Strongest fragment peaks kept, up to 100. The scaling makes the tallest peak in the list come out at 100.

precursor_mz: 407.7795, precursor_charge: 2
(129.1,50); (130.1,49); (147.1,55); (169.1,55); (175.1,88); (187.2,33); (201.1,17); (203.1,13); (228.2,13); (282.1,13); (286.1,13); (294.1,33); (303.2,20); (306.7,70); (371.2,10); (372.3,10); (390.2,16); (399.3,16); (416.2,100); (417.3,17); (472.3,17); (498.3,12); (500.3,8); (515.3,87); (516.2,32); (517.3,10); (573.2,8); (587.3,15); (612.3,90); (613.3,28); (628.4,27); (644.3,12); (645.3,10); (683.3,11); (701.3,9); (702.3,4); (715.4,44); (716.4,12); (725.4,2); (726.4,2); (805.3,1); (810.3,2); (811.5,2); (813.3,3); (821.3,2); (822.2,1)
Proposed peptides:
- VSLVLRK - 99%
PTMs: none | Formula: C37H71N11O9 | Precursor mass error: +1.0 ppm | Share of listed intensity explained: 51% | Measured neutral mass: 813.544 Da | Residues whose order the peaks leave open: none
Peaks accounted for:
y1-H2O 129.1
y1 147.1
b2-H2O 169.1
b2 187.2
b3-H2O 282.1
y2-NH3 286.1
y2 303.2
a4 371.2
y3 416.2
y3 isotope 417.3
y4-NH3 498.3
y4 515.3
y4 isotope 516.2
y5 628.4
y6 715.4
y6 isotope 716.4

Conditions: Digestion of the proteins employed trypsin. The mass spectrometer used was Orbitrap Fusion, with HCD as the fragmentation method. The fragment scans are low resolution (about ±0.5 m/z).